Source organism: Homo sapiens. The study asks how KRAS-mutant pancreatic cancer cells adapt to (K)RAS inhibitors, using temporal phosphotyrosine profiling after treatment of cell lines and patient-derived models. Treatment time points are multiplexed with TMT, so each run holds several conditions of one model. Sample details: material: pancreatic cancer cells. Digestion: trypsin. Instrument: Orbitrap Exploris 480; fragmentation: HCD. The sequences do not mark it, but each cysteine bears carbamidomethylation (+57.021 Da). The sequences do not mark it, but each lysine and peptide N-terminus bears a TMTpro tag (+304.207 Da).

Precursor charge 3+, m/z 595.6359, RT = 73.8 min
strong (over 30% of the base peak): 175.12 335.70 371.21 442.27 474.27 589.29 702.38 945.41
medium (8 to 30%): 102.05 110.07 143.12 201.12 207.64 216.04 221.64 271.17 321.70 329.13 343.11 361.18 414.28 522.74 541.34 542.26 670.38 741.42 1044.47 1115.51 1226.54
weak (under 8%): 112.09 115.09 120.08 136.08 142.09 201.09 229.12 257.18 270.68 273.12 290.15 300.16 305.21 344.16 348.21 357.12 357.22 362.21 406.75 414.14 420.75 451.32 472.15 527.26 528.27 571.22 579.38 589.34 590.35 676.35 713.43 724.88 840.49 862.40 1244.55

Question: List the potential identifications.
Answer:
  HVEAVY[Phospho]IDIADR | confident, 99%

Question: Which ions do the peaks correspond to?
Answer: 175.12 [y(1) +R] | 290.15 [y(2) +D] | 361.18 [y(3) +A] | 474.27 [y(4) +I] | 589.29 [y(5) +D] | 702.38 [y(6) +I] | 945.41 [y(7) +Y[Phospho]] | 1044.47 [y(8) +V] | 522.74 [y(8)^2] | 1115.51 [y(9) +A] | 1244.55 [y(10) +E] | 442.27 [b(1) +H] | 221.64 [b(1)^2] | 541.34 [b(2) +V] | 271.17 [b(2)^2] | 670.38 [b(3) +E] | 335.70 [b(3)^2] | 741.42 [b(4) +A] | 371.21 [b(4)^2] | 840.49 [b(5) +V] | 420.75 [b(5)^2] | 542.26 [b(6)^2 +Y[Phospho]] | 273.12 [y(2)-NH3] | 344.16 [y(3)-NH3] | 1226.54 [y(10)-H2O] | 362.21 [b(4)-H2O^2] | 414.28 [a(1)] | 713.43 [a(4)] | 201.09 [internal-EA] | 201.12 [internal-VE-CO] | 229.12 [internal-VE] | 300.16 [internal-VEA] | 329.13 [internal-Y[Phospho]I-CO] | 343.11 [internal-VY[Phospho]] | 357.12 [internal-Y[Phospho]I] | 414.14 [internal-AVY[Phospho]] | 472.15 [internal-Y[Phospho]ID] | 571.22 [internal-VY[Phospho]ID] | 102.05 [immonium E] | 110.07 [immonium H] | 112.09 [immonium R-NH3] | 136.08 [immonium Y] | 216.04 [immonium Y(ph)] | 305.21 [cleaved tag]

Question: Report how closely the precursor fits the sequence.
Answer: m/z (calc) = 595.6350; error = +1.6 ppm.

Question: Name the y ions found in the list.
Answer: y1, y2, y3, y4, y5, y6, y7, y8, y9 and y10.

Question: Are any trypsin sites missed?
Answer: No missed cleavages.